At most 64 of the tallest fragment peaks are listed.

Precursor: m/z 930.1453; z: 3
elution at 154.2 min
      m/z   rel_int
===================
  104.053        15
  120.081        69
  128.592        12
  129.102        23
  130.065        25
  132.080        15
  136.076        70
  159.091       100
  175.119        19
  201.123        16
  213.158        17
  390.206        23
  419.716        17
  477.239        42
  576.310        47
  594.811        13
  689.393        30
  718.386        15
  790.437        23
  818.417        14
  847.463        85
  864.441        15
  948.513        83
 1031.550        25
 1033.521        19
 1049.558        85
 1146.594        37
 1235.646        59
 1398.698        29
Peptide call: FSLEDLLTNIMIYWTTGTIVSSQR (confidence 0.99)
Modifications: none | Calculated mass: 2787.4153 Da | Share of listed intensity explained: 87% | Backbone bonds with an ion: 14 of 23 | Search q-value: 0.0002 | From protein: Epoxide hydrolase 1 (Ephx1, Q9D379) | Location: 349-372 | Organism: Mus musculus | Neutral mass: 2787.414 Da
Matched peaks:
175.12: y1
390.21: y3
576.31: y5
689.39: y6
790.44: y7
847.46: y8
948.51: y9
1049.56: y10
1235.65: y11
1398.70: y12
477.24: b4
818.42: b7
1033.52: b9
1146.59: b10
1031.55: y10-H2O
201.12: internal SL
213.16: internal IV
104.05: imm M
120.08: imm F
136.08: imm Y
159.09: imm W

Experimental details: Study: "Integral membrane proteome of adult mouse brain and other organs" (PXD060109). The sample was obtained from Mus musculus. Sample conditions: genotype: wild type; material: bladder; extract: integral membrane fraction (carbonate-extracted); time: adult. Enzyme used for proteolysis: trypsin.